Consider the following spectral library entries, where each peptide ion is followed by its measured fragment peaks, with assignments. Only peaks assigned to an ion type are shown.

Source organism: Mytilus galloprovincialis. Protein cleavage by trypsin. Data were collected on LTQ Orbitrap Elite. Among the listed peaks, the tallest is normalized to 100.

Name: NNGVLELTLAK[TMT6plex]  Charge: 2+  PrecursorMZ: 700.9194
212.067	24	b_2-NH3
229.093	100	b_2
230.170	76	whole tag
269.089	26	b_3-NH3
286.115	63	b_3
376.274	66	y_1
385.185	23	b_4
447.313	79	y_2
560.399	45	y_3
661.445	72	y_4
774.530	43	y_5
903.574	46	y_6
1016.658	54	y_7
Confidence in the match: almost certain

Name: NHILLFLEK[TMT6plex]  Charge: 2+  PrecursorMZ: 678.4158
110.071	37	H immonium
120.081	22	F immonium
224.114	15	a_2
230.170	77	whole tag
235.082	50	b_2-NH3
252.109	100	b_2
348.168	11	b_3-NH3
365.193	30	b_3
376.276	36	y_1
478.277	10	b_4
505.318	22	y_2
618.402	20	y_3
765.472	31	y_4
878.554	21	y_5
991.638	18	y_6
1104.716	7	y_7
Confidence in the match: almost certain

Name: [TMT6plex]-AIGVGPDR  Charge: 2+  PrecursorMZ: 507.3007
158.092	13	y_1-NH3
175.119	90	y_1
230.170	100	whole tag
270.108	10	int GPD
273.212	15	a_1
301.208	44	b_1
370.171	21	y_3-NH3
414.292	18	b_2
427.193	58	y_4-NH3
444.220	12	y_4
471.313	56	b_3
542.386	21	a_4
570.382	30	b_4
583.283	14	y_6-NH3
600.310	38	y_6
627.402	44	b_5
713.396	43	y_7
839.482	19	b_7
Confidence in the match: almost certain

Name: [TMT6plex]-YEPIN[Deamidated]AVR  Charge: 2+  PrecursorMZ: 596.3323
136.076	28	Y immonium
175.119	52	y_1
230.171	71	whole tag
345.226	100	y_3
393.232	35	b_1
460.251	42	y_4
522.276	41	b_2
619.330	42	b_3
670.387	49	y_6
799.431	31	y_7
847.440	49	b_5
918.475	47	b_6
Confidence in the match: almost certain

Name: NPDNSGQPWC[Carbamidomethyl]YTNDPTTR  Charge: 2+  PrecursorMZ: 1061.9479
175.119	6	y_1
195.077	6	b_2-NH3
212.103	8	b_2
256.145	9	int PW-CO
284.140	9	int PW
327.131	6	b_3
441.174	6	b_4
444.170	7	int PWC[Carbamidomethyl]
457.241	8	y_4-NH3
474.267	100	y_4
585.226	7	b_6
703.335	6	y_6
967.444	10	y_8
1127.472	15	y_9
1393.579	6	y_11-NH3
1410.615	74	y_11
Confidence in the match: almost certain